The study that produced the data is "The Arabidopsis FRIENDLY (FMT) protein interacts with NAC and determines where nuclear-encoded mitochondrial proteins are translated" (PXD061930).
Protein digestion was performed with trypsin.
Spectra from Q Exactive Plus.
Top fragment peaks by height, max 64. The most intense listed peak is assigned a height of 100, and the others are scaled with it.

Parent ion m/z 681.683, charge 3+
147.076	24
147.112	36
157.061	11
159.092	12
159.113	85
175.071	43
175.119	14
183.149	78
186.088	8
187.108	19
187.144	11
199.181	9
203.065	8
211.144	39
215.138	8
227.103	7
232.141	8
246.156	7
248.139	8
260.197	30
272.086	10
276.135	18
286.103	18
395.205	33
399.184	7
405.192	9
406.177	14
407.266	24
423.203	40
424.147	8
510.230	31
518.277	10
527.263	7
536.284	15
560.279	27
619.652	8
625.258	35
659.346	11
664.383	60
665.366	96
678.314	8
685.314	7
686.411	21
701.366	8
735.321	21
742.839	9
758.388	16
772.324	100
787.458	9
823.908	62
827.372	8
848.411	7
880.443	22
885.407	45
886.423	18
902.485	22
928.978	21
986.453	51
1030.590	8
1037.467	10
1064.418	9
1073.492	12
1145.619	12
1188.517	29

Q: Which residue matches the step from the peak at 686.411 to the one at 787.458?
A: It works out to 101.047, which fits threonine (T) (residue mass 101.048).

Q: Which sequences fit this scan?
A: SVPIMNANADKDTPESIIK
Match confidence: very high

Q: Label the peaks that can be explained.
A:
| m/z | ion |
|---|---|
| 147.112 | y1 |
| 159.113 | a2 |
| 187.108 | b2 |
| 187.144 | y3^2 |
| 260.197 | y2 |
| 527.263 | PIMNA internal |
| 619.652 | y17^3 |
| 686.411 | y6 |
| 701.366 | y13^2 |
| 758.388 | y14^2 |
| 787.458 | y7 |
| 823.908 | y15^2 |
| 827.372 | b16-NH3^2 |
| 880.443 | y16^2 |
| 902.485 | y8 |
| 928.978 | y17^2 |
| 1030.590 | y9 |
| 1145.619 | y10 |